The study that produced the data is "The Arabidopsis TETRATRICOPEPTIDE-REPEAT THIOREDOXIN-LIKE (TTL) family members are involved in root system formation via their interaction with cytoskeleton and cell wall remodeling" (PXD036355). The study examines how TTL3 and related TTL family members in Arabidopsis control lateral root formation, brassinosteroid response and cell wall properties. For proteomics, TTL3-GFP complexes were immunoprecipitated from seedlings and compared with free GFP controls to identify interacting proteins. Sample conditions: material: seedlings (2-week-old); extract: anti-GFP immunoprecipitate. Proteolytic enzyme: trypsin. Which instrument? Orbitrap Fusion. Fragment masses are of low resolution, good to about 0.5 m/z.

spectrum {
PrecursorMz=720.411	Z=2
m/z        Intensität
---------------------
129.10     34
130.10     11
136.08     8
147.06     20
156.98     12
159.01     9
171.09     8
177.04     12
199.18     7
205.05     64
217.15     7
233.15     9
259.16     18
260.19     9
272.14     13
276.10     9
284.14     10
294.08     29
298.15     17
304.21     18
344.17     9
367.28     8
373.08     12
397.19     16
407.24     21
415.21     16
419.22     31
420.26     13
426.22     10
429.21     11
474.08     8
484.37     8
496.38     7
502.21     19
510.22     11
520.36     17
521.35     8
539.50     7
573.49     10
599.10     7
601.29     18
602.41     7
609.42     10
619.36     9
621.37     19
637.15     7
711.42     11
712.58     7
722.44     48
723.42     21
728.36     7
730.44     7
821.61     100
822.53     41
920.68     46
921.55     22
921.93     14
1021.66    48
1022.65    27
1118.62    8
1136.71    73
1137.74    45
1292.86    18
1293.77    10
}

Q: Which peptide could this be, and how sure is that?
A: FGVDTVVTTLIFK
How sure: near certain
Other contenders: none

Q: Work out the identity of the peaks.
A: [(147.06, "y1"), (294.08, "y2"), (407.24, "y3"), (621.37, "y5"), (722.44, "y6"), (821.61, "y7"), (920.68, "y8"), (1021.66, "y9"), (1136.71, "y10"), (1292.86, "y12"), (205.05, "b2"), (304.21, "b3"), (419.22, "b4"), (619.36, "b6"), (129.10, "y1-H2O"), (502.21, "b5-H2O"), (601.29, "b6-H2O"), (177.04, "a2"), (276.10, "a3 or y2-H2O"), (520.36, "y4 or b5"), (1118.62, "y10-H2O or a11"), (711.42, "parent-H2O^2"), (602.41, "b6-H2O M+1"), (723.42, "y6 M+1"), (822.53, "y7 M+1"), (921.55, "y8 M+1"), (1022.65, "y9 M+1"), (1137.74, "y10 M+1")]

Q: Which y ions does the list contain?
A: y1, y2, y3, y5, y6, y7, y8, y9, y10 and y12.

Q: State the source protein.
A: Jacalin-related lectin 34 (JAL34, O04310), residues 489 to 501; it is shared, with other genes numbering 3.